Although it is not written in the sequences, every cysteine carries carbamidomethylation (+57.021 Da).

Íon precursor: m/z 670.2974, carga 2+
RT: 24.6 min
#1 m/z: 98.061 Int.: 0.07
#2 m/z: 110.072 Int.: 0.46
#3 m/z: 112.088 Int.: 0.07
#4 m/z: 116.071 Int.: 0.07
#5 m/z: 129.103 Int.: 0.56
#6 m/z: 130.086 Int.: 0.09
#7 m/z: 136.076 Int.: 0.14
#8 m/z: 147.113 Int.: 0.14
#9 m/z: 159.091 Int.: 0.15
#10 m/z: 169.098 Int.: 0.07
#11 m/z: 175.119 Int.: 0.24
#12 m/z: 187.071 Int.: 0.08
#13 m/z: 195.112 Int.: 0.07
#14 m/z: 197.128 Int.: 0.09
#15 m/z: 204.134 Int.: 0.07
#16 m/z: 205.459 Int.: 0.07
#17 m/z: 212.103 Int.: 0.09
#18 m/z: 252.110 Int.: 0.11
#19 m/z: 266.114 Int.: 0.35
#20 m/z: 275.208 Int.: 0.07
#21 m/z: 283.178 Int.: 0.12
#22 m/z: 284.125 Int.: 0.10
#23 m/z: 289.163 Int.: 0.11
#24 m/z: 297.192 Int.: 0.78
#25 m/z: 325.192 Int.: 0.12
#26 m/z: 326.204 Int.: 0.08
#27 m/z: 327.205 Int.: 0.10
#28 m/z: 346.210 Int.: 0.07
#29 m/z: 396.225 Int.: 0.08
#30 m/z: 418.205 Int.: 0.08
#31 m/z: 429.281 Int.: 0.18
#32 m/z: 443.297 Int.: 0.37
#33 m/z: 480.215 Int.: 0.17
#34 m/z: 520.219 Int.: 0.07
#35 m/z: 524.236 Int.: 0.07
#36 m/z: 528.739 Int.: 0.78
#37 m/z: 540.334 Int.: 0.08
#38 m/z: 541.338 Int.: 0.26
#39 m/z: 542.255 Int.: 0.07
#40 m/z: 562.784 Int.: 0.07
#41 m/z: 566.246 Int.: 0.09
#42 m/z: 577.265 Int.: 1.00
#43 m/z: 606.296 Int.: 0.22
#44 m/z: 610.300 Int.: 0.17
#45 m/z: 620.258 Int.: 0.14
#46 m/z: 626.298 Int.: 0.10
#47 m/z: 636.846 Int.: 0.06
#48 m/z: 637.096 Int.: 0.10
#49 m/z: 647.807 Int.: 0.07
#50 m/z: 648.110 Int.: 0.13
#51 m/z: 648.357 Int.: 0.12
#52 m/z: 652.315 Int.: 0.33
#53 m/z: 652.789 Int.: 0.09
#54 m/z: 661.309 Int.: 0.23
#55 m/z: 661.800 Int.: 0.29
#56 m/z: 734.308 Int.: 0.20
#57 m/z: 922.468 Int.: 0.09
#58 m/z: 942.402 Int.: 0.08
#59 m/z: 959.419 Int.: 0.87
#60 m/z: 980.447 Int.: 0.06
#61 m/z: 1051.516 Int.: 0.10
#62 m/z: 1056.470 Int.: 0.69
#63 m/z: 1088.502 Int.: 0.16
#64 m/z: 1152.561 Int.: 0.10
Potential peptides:
1) EGPPPQNSDENR (confidence 99%)
Modifications: none | Chemical formula: C53H82N18O23 | Calculated mass: 1338.5800 Da | Matched intensity: 40% | Bonds covered: 8 of 11 | Protein: E3 ubiquitin-protein ligase RLIM (RLIM, Q9NVW2) | Observed mass: 1338.580 Da | Residues the ladder does not order: E1-G2, P5-Q6, S8-D9
Annotation:
577.265  y10 2+
959.419  y8
528.739  y9 2+
1056.470  y9
266.114  b3-H2O
175.119  y1
734.308  y6
480.215  y8 2+
620.258  y5
289.163  y2
284.125  b3
418.205  y3
187.071  b2
195.112  internal-PP
112.088  R-NH3 immonium

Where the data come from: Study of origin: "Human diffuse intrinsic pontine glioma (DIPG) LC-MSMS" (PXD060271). Organism(s): Homo sapiens. The peptides come from proteins digested with trypsin. The instrument in this experiment was Q Exactive HF; ions were fragmented by HCD.